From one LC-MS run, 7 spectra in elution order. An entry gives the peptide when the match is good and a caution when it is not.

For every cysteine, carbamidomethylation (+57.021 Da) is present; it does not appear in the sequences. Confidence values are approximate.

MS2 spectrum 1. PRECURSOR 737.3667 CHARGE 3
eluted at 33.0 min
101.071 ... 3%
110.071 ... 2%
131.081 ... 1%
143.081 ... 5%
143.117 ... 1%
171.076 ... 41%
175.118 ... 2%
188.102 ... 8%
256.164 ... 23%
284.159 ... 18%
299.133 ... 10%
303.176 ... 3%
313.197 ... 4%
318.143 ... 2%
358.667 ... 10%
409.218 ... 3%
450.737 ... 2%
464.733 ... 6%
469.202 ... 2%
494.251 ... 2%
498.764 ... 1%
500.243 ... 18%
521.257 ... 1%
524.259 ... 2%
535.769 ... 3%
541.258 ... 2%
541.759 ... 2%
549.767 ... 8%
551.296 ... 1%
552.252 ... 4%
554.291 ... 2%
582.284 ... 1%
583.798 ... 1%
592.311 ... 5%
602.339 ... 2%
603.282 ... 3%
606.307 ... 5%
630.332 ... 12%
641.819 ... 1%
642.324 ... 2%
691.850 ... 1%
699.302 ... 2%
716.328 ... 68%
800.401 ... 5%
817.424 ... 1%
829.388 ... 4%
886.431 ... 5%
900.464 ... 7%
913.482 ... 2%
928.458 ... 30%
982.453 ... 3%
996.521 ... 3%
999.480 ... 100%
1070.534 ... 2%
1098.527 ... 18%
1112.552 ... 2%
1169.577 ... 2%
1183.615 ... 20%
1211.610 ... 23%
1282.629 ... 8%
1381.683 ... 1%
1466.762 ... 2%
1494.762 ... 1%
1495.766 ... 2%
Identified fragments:
175.118,y1 +R
303.176,y3 +GA
603.282,y6 +GNE
716.328,y7 +P[+15.9949]
358.667,y7²⁺
886.431,y9 +GI
999.480,y10 +P[+15.9949]
500.243,y10²⁺
1169.577,y12 +GI
1282.629,y13 +P[+15.9949]
641.819,y13²⁺
313.197,b3 +VGR
630.332,b6 +P[+15.9949]GF
800.401,b8 +P[+15.9949]G
928.458,b9 +Q
464.733,b9²⁺
521.257,b10²⁺ +P[+15.9949]
1098.527,b11 +G
549.767,b11²⁺
1211.610,b12 +I
606.307,b12²⁺
1381.683,b14 +P[+15.9949]G
1494.762,b15 +I
699.302,y7-NH3
982.453,y10-NH3
409.218,b4-NH3
541.258,b11-NH3²⁺
602.339,a6
900.464,a9
1070.534,a11
1183.615,a12
1466.762,a15
143.081,P[+15.9949]G-CO internal
171.076,P[+15.9949]G internal
284.159,P[+15.9949]GI internal
299.133,P[+15.9949]GQ internal
318.143,P[+15.9949]GF internal
469.202,P[+15.9949]GQP[+15.9949]G internal
582.284,P[+15.9949]GQP[+15.9949]GI internal
101.071,immonium Q
541.759,b11-NH3²⁺ M+1
642.324,y13²⁺ M+1
1495.766,b15 M+1
Best match: VGRP[+15.9949]GFP[+15.9949]GQP[+15.9949]GIP[+15.9949]GIP[+15.9949]GNEGAR
Conf.: moderate

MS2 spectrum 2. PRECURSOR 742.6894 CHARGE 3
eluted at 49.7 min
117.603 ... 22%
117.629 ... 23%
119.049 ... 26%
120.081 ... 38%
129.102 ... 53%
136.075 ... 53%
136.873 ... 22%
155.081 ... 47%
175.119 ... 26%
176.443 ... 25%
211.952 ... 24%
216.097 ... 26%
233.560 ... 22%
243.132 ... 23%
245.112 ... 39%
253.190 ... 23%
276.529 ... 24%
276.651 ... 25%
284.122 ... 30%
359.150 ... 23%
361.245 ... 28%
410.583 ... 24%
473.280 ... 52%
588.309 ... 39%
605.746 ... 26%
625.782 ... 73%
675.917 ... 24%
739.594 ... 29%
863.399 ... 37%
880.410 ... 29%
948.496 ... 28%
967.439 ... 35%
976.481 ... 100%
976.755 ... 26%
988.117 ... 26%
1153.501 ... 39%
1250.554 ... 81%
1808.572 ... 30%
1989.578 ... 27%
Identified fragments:
175.119,y1 +R
473.280,y4 +ALN
588.309,y5 +D
880.410,y7 +YE
967.439,y8 +S
1153.501,y10 +GE
1250.554,y11 +P
625.782,y11²⁺
863.399,b7
976.481,b8 +L
948.496,a8
155.081,PG internal
284.122,PGE internal
120.081,immonium F
136.075,immonium Y
Best match: KPQTCFTLPGESYEDALNR
Conf.: strong
Share of listed intensity explained: 52% | Cleavages seen: 8 of 18 | Peptide ends: one end was not made by the enzyme

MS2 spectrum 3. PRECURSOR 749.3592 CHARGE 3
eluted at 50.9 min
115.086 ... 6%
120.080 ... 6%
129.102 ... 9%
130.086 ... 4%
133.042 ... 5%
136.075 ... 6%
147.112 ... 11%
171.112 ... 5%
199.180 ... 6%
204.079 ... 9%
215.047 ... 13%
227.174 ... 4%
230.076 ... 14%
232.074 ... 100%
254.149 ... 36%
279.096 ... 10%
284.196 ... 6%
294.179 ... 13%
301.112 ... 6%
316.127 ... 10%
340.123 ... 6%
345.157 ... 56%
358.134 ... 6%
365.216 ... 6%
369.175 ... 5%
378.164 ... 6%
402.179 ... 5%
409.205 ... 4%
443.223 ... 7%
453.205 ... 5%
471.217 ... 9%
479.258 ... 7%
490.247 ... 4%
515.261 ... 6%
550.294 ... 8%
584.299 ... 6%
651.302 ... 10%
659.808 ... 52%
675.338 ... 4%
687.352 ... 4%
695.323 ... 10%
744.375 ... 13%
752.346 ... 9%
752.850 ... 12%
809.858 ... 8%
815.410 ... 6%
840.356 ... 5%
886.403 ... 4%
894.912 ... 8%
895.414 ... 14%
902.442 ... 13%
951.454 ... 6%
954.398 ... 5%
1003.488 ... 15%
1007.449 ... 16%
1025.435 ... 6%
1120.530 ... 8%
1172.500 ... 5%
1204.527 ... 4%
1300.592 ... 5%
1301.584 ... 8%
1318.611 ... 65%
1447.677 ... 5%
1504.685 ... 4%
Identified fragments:
147.112,y1 +K
294.179,y2 +F
365.216,y3 +A
479.258,y4 +N
550.294,y5 +A
687.352,y6 +H
744.375,y7 +G
815.410,y8 +A
902.442,y9 +S
1003.488,y10 +T
1318.611,y12 +PW[+31.9898]
659.808,y12²⁺
695.323,y13²⁺ +A
752.346,y15²⁺ +GG
809.858,y16²⁺ +D
894.912,y18²⁺ +GL
951.454,y19²⁺ +I
232.074,b2 +AC
345.157,b3 +I
515.261,b5 +IG
129.102,y1-H2O
130.086,y1-NH3
1204.527,y11-NH3
1300.592,y12-H2O
1301.584,y12-NH3
886.403,y18-NH3²⁺
204.079,a2
171.112,IG internal
199.180,II-CO internal
227.174,II internal
230.076,DGG internal
284.196,IIG internal
301.112,DGGA internal
316.127,PW[+31.9898] internal
120.080,immonium F
133.042,immonium C(cam)
752.850,y15²⁺ M+1
895.414,y18²⁺ M+1
Best match: ACIIGLDGGAPW[+31.9898]TSAGHANAFK
Conf.: strong
Share of listed intensity explained: 73% | Cleavages seen: 18 of 21

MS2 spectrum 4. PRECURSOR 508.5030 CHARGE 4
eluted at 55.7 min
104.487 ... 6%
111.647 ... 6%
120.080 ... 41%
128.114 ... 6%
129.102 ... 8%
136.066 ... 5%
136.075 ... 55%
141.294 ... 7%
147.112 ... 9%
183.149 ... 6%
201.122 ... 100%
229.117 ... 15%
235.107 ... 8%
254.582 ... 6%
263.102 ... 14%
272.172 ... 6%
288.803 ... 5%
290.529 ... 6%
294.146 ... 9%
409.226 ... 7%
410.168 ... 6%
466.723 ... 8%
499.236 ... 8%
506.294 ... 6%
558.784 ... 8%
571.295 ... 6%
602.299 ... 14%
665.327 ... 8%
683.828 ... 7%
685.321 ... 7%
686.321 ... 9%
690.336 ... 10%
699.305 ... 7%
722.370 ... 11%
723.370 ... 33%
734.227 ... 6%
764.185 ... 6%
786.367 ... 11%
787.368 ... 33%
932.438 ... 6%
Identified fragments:
272.172,y2 +PR
409.226,y3 +H
690.336,y6 +GHS
932.438,y8 +NQ
466.723,y8²⁺
558.784,y10²⁺ +AL
602.299,y11²⁺ +S
683.828,y12²⁺ +Y
263.102,b2 +FD
410.168,b3 +F
665.327,b6 +LAA
235.107,a2
120.080,immonium F
136.075,immonium Y
Best match: FDFLAAYSALNQGHSHPR
Conf.: very strong
Share of listed intensity explained: 37% | Cleavages seen: 9 of 17 | Peptide ends: one end was not made by the enzyme

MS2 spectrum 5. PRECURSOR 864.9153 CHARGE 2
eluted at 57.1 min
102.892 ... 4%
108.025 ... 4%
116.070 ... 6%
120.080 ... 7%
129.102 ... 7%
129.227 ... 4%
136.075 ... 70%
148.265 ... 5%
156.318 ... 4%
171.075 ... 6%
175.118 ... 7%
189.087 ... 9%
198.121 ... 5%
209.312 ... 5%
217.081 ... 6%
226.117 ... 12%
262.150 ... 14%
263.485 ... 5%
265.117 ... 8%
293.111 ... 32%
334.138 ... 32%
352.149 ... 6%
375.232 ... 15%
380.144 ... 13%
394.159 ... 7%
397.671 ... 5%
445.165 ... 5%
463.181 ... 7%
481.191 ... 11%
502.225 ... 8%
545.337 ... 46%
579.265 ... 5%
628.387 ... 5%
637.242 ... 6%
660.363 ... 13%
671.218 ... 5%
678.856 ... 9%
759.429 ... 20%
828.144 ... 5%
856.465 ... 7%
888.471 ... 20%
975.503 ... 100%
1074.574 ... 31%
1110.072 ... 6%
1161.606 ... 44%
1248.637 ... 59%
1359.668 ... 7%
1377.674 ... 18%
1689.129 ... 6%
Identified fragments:
175.118,y1 +R
262.150,y2 +S
375.232,y3 +L
545.337,y5 +GL
660.363,y6 +D
759.429,y7 +V
888.471,y8 +E
975.503,y9 +S
1074.574,y10 +V
1161.606,y11 +S
1248.637,y12 +S
1377.674,y13 +E
189.087,b2 +ST
352.149,b3 +Y
481.191,b4 +E
1359.668,y13-H2O
171.075,b2-H2O
334.138,b3-H2O
463.181,b4-H2O
637.242,b6-H2O
217.081,ES internal
265.117,TY internal
293.111,YE internal
380.144,YES internal
394.159,TYE internal
136.075,immonium Y
Best match: STYESSVSEVDGLLSR
Conf.: very strong
Share of listed intensity explained: 82% | Cleavages seen: 13 of 15 | Peptide ends: one end was not made by the enzyme

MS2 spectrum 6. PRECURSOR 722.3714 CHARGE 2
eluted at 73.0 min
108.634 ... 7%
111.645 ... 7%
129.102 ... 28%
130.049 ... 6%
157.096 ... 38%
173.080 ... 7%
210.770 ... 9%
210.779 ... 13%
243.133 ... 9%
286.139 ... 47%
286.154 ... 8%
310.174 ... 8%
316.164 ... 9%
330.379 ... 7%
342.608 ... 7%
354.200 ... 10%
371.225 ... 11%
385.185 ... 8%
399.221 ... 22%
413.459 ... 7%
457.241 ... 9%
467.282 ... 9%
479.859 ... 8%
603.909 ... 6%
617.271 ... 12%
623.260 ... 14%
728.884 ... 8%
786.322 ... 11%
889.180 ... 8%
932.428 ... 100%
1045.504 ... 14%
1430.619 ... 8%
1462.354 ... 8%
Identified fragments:
310.174,y2 +YK
457.241,y3 +F
617.271,y4 +C
932.428,y7 +PAF
1045.504,y8 +L
157.096,b2 +GV
286.139,b3 +E
399.221,b4 +L
129.102,a2
371.225,a4
243.133,EL internal
316.164,PAF internal
623.260,PAFCF internal
786.322,PAFCFY internal
Best match: GVELLPAFCFYK
Conf.: very strong
Share of listed intensity explained: 69% | Cleavages seen: 7 of 11 | Peptide ends: one end was not made by the enzyme

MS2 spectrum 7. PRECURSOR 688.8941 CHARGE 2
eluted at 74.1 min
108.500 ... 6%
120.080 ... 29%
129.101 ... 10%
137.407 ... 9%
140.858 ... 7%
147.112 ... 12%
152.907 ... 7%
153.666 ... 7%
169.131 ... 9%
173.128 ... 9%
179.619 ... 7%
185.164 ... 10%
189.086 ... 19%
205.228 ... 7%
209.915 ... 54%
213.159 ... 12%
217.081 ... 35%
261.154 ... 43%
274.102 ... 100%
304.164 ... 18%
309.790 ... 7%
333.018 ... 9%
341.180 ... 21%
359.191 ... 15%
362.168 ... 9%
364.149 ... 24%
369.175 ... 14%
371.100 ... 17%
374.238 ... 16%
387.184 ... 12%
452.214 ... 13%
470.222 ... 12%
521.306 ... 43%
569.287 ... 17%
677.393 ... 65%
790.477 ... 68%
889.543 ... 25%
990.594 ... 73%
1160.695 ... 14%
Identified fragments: none
Best match: unidentified

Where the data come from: This sample is of Actinia fragacea origin. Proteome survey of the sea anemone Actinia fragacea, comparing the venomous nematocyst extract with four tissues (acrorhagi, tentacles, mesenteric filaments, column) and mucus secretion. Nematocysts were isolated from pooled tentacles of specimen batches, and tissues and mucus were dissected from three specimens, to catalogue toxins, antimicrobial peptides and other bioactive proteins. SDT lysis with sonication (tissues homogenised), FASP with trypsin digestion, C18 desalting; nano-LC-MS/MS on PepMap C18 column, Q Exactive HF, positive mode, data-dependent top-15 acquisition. The sample: extract: SDT buffer protein extract, trypsin digest. The proteins were cleaved with trypsin. Recorded on Q Exactive HF.